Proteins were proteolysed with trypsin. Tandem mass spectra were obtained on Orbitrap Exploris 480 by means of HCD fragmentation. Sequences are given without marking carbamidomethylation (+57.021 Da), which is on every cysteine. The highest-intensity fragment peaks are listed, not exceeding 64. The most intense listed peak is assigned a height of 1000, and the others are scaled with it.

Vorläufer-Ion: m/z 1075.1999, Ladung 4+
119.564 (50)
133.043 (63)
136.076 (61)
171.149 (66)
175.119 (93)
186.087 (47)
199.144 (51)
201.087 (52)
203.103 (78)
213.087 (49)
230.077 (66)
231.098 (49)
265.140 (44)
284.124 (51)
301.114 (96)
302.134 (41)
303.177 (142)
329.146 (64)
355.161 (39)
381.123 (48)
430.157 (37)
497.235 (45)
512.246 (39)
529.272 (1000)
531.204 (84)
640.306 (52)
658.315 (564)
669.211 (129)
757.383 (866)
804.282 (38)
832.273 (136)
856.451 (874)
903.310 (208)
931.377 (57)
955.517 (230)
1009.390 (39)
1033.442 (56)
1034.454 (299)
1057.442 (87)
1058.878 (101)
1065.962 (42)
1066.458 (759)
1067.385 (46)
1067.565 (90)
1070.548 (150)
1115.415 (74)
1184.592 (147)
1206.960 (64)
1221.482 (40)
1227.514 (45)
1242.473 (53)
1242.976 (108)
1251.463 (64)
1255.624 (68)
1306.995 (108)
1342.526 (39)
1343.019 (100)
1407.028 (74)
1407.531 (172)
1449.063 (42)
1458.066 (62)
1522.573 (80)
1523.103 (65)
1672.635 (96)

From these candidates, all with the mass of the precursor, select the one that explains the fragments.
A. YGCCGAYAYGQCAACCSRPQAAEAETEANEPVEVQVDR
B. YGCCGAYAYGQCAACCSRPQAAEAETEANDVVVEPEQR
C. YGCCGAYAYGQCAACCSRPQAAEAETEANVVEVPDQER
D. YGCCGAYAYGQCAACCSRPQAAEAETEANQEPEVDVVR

B, i.e. YGCCGAYAYGQCAACCSRPQAAEAETEANDVVVEPEQR. Totals of matched b and y ions: 15 for A, 21 for B, 15 for C and 15 for D.

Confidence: 0.99
Assigned peaks: {"529.272": "y4+", "856.451": "y7+", "757.383": "y6+", "658.315": "y5+", "955.517": "y8+", "903.310": "b8+", "1407.531": "b25++ 13C", "1070.548": "y9+", "1184.592": "y10+", "303.177": "y2+", "832.273": "b7+", "669.211": "b6+", "1306.995": "b23++", "1242.976": "b22++ 13C", "1058.878": "b18++", "301.114": "internal AND", "175.119": "y1+", "203.103": "internal ET-CO", "1407.028": "b25++", "1255.624": "y11+", "171.149": "internal VV-CO", "230.077": "internal ND", "1251.463": "b11+", "1206.960": "b21++", "329.146": "internal NDV", "133.043": "Imm-C(cam)", "136.076": "Imm-Y", "1242.473": "b22++", "640.306": "y5-H2O+", "201.087": "internal AE", "284.124": "internal AET-H2O", "199.144": "internal VV", "213.087": "internal ET-H2O", "231.098": "internal ET", "381.123": "b3+", "186.087": "internal GQ", "497.235": "internal PQAAE", "265.140": "y4++", "302.134": "internal AET", "512.246": "y4-NH3+", "355.161": "internal PEQ", "804.282": "a7+", "430.157": "internal EAND"}